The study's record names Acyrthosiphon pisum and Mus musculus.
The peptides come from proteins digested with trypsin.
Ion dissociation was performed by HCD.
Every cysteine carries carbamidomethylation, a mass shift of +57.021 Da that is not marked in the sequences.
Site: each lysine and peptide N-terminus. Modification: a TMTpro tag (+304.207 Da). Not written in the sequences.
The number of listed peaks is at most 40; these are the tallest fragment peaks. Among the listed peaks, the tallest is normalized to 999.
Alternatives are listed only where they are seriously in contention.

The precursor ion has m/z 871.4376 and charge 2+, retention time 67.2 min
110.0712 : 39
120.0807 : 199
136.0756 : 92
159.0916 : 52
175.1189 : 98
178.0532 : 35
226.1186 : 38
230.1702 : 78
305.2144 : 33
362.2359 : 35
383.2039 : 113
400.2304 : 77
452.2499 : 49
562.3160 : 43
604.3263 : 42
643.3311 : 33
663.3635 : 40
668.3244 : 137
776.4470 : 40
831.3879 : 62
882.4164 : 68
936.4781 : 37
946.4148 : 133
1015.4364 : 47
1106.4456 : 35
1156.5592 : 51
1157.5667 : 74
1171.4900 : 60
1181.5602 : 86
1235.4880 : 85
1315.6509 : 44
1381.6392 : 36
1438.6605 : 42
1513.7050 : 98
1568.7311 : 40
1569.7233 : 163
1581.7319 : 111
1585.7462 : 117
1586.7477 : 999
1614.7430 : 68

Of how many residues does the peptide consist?
12 residues.

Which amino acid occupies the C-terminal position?
Arginine, written R.

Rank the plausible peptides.
* GAETLCYGWPQR, probability 0.99

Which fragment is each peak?
175.1189 y1; 400.2304 y3; 643.3311 y5; 362.2359 b1; 562.3160 b3; 663.3635 b4; 776.4470 b5; 936.4781 b6; 1156.5592 b8; 383.2039 y3-NH3; 136.0756 imm(Y); 159.0916 imm(W); 305.2144 tag ion